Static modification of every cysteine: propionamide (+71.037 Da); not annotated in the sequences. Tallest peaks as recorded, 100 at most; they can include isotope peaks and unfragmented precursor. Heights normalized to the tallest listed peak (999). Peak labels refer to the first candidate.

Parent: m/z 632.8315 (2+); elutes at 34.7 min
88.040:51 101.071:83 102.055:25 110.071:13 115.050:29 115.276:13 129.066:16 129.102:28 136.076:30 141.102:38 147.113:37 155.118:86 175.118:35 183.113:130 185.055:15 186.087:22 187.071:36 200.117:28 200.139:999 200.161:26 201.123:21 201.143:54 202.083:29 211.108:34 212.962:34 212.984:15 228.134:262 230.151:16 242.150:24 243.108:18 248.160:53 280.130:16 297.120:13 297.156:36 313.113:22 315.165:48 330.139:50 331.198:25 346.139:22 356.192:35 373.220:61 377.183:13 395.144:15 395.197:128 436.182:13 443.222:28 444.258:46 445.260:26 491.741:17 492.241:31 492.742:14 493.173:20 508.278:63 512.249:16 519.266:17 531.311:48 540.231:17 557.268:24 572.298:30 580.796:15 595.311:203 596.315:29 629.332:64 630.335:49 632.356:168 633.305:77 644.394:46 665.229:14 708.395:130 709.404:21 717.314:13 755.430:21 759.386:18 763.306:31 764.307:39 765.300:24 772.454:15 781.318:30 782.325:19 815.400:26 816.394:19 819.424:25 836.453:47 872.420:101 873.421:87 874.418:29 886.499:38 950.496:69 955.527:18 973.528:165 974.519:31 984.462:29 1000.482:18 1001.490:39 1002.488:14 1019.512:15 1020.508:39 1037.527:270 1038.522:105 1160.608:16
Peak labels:
y1 +K	147.113
y2 +T	248.160
y3 +M(ox)	395.197
y4 +I	508.278
y5 +S	595.311
y6 +L	708.395
y7 +Q	836.453
y8 +N	950.496
y9 +S	1037.527
y9^2+	519.266
b2 +NI	228.134
b3 +S	315.165
b5 +NQ	557.268
y1-18	129.102
y2-18	230.151
y3-64	331.198
y3-18	377.183
y5-64	531.311
y6-64	644.394
y7-64	772.454
y7-17	819.424
y8-64	886.499
y9-64	973.528
y9-18	1019.512
y9-17	1020.508
b2-17	211.108
b3-18	297.156
b9-17	1000.482
a2	200.139
internal IS-18	183.113
internal IS	201.123
internal SN	202.083
internal QL	242.150
internal NQ	243.108
internal SNQ	330.139
internal NQL	356.192
internal ISNQ	443.222
immonium Q	101.071
a2 isotope	201.143
y5 isotope	596.315
y6 isotope	709.404
y9 isotope	1038.522
First choice: NISNQLSIM(ox)TK, 99%
Modified residues: oxidation on M9
Theoretical neutral mass: 1263.6493 Da
Precursor mass error: -0.7 ppm
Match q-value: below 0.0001
Organism: Bos taurus
Order not fixed by the main ion series: N1-I2
Apparently also in the isolation window: EAYM(ox)GNVLQGGEGQAPTR [z=3] - y1 175.118, y3 373.220, y4 444.258, y6 629.332, b7 781.318, y8 815.400, y9 872.420

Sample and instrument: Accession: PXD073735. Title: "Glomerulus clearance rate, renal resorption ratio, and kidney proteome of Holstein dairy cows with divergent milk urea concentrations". This sample is of Bos taurus origin. The sample: strain: German Holstein; material: kidney cortex and medulla; medium: total mixed ration, 15% crude protein. Digestion enzyme: trypsin. Acquired on Q Exactive HF.